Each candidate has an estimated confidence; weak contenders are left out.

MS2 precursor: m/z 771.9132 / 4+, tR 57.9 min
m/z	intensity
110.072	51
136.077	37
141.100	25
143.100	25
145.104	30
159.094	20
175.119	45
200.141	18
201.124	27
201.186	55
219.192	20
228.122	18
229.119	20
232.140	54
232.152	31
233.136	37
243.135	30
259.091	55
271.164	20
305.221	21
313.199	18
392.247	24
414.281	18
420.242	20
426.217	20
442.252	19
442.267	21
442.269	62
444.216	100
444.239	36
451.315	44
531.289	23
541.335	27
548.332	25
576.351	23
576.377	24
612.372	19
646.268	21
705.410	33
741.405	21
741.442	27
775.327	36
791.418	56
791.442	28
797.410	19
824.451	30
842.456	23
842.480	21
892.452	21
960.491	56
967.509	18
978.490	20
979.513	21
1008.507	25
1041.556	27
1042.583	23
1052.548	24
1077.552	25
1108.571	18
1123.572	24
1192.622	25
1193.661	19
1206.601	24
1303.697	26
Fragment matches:
* 110.07 = H immonium
* 136.08 = Y immonium
* 159.09 = W immonium
* 175.12 = y1
* 414.28 = a1
* 442.27 = b1
* 444.24 = y7-NH3^2
* 531.29 = y4-NH3
* 541.34 = b2
* 612.37 = b3
* 741.41 = b4
* 791.42 = y6
* 824.45 = b5-H2O
* 842.46 = b5
* 1008.51 = y16^2
* 1041.56 = y8
* 1052.55 = b7-NH3
* 1303.70 = y10
Ranked matches:
#1 (itraq8)-HVAETLNIDLEELYVHIGWPLYR	high
Formula: C137[13C]7H218N35[15N]O39
Explained intensity: 30%
Backbone bonds with an ion: 10 of 22
Neutral mass: 3083.624 Da
Order not shown by the fragments: L6-N7, I8-L13, Y14-V15, H16-I17, G18-Y22

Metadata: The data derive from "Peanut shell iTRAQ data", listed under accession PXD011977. Origin (species): Arachis hypogaea. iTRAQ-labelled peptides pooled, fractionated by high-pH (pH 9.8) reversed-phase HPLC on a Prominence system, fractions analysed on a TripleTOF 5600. Conditions of this sample: run type: fraction series; material: shell; extract: high-pH reversed-phase peptide fraction; itraq channels: mixed treatment conditions. The digesting enzyme was trypsin. Acquired on TripleTOF 5600.